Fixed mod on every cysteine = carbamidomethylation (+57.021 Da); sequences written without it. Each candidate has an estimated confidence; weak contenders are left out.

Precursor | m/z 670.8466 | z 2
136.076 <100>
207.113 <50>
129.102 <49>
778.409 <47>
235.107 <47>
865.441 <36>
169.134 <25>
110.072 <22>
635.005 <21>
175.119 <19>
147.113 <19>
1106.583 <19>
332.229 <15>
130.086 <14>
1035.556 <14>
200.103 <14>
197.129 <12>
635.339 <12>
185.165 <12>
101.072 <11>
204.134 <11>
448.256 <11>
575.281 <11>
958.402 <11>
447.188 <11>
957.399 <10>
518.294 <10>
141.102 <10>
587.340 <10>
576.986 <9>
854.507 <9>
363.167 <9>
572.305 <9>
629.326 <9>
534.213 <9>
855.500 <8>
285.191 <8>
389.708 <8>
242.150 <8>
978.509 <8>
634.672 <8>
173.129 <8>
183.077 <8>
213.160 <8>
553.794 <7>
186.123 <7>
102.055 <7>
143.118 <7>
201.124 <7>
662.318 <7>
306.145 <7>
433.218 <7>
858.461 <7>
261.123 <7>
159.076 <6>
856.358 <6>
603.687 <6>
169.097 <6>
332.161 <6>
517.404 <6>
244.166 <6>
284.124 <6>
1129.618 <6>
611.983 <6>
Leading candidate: YAAGLSPYADKGK
Probability correct: 0.99
Modified residues: none; Formula: C61H93N15O19; Calculated mass: 1339.6772 Da; Precursor mass error: +1.1 ppm; Bonds covered: 9 of 12; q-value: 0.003; Protein's organism: Homo sapiens; Order not shown by the fragments: Y1-A2, P7-Y8, A9-D10
Peak annotations:
y1	147.11
y2	204.13
y3	332.23
y5	518.29
y7	778.41
y7++	389.71
y8	865.44
y10	1035.56
y11	1106.58
y11++	553.79
b2	235.11
b3	306.15
b4	363.17
y1-H2O	129.10
y1-NH3	130.09
y2-H2O	186.12
a2	207.11
LS-CO internal	173.13
AAG internal	200.10
LS internal	201.12
AGL internal	242.15
PY internal	261.12
PYA internal	332.16
PYAD internal	447.19
PYADK internal	575.28
Imm-Y	136.08

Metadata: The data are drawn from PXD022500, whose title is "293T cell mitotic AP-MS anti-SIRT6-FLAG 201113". Material from Homo sapiens was analysed. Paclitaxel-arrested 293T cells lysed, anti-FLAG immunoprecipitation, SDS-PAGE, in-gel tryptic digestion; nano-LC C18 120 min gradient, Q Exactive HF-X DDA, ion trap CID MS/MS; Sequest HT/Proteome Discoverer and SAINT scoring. Experimental condition: strain: HEK293T; material: cells; treatment: paclitaxel (mitotic arrest); time: mitosis; medium: DMEM with 10% fetal bovine serum; extract: anti-FLAG immunoprecipitation, in-gel digest. Proteolysis was carried out with trypsin. Fragmentation type: HCD.